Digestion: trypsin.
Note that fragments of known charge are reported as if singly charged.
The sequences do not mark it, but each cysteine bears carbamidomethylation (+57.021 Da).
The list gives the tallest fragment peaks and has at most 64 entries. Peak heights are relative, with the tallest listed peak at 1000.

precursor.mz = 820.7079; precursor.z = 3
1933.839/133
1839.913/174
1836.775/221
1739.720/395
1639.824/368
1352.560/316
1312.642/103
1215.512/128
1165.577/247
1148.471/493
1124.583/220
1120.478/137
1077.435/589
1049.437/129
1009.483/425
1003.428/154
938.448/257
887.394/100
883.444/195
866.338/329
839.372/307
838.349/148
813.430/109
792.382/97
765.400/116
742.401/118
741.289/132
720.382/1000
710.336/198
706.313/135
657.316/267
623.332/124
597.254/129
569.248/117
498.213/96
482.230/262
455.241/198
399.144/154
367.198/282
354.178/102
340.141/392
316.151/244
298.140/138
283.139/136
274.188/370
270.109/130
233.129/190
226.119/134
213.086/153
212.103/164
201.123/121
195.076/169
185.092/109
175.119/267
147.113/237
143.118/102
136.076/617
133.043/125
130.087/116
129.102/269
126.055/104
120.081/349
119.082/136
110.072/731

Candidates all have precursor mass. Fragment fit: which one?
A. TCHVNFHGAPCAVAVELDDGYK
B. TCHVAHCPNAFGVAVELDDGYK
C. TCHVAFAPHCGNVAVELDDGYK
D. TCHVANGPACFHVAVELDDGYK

Result: B, TCHVAHCPNAFGVAVELDDGYK.

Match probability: 99%
Ion assignments:
y1	147.113
y3	367.198
y4	482.230
y5	597.254
y6	710.336
y7	839.372
y8	938.448
y9	1009.483
y11	1165.577
y12	1312.642
b3	399.144
b4	498.213
b5	569.248
b6	706.313
b7	866.338
b9	1077.435
b10	1148.471
b12	1352.560
y1-H2O	129.102
y1-NH3	130.087
a7	838.349
a9	1049.437
a10	1120.478
PN internal	212.103
PNA internal	283.139
H immonium	110.072
F immonium	120.081
C(cam) immonium	133.043
Y immonium	136.076